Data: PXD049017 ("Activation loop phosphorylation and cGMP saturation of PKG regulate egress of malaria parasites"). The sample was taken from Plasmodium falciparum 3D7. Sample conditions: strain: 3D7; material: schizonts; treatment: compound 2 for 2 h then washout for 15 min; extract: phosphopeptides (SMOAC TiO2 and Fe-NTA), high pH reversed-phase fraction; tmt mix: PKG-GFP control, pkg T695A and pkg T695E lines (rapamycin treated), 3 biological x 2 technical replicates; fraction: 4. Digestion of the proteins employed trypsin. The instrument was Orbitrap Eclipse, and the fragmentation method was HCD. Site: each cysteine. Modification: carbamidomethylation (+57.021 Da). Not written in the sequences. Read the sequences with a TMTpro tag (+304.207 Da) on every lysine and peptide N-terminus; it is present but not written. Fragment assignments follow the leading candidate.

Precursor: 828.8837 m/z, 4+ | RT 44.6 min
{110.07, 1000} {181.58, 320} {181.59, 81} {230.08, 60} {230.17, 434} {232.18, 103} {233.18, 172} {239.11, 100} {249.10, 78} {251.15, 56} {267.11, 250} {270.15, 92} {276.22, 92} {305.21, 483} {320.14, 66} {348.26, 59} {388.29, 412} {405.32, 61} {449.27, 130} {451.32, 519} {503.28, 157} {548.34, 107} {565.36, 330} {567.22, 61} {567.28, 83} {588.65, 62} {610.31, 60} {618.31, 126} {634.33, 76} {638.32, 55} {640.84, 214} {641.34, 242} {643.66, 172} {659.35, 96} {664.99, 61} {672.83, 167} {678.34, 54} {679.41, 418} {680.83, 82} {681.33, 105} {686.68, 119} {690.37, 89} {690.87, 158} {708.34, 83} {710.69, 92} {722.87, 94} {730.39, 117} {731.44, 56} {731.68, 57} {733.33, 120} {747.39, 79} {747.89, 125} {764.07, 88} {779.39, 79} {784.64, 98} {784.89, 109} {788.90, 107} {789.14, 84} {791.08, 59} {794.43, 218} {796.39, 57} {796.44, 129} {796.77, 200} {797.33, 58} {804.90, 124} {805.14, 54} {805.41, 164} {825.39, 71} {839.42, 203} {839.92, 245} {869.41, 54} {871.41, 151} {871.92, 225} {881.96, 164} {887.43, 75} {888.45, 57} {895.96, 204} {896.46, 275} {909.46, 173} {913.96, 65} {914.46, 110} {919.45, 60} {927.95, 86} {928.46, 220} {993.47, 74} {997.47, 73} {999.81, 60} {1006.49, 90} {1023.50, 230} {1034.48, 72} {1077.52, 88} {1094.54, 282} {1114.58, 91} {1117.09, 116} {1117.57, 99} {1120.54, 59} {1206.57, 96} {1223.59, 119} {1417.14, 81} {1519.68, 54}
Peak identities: 110.07 (Imm-H) | 305.21 (intact tag) | 451.32 (y1) | 503.28 (b2-64) | 548.34 (y2-17) | 565.36 (y2) | 567.28 (b2) | 618.31 (b3-64) | 672.83 (b6(2+)) | 679.41 (y3) | 680.83 (y9(2+)) | 681.33 (y9(2+) iso1) | 733.33 (b4-64) | 779.39 (b8(2+)) | 794.43 (y4) | 797.33 (b4) | 871.41 (b10-98(2+)) | 871.92 (b10-98(2+) iso1) | 909.46 (y5) | 927.95 (b11-98(2+)) | 1006.49 (y6-17) | 1023.50 (y6) | 1077.52 (y7-17) | 1094.54 (y7) | 1206.57 (y8-17) | 1223.59 (y8)
Best candidate: M[+15.9949]DDDKDVNDS[+79.9663]IHEANDDNNK 99%
PTMs: oxidation on M1 and phosphorylation on S10
Calculated mass: 3311.5071 Da
Share of listed intensity explained: 39%
Backbone bonds with an ion: 13 of 19
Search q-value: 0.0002
Protein match: Protein phosphatase PPM4, putative (PF3D7_1249300, Q8I4U1)
Residues: 72-91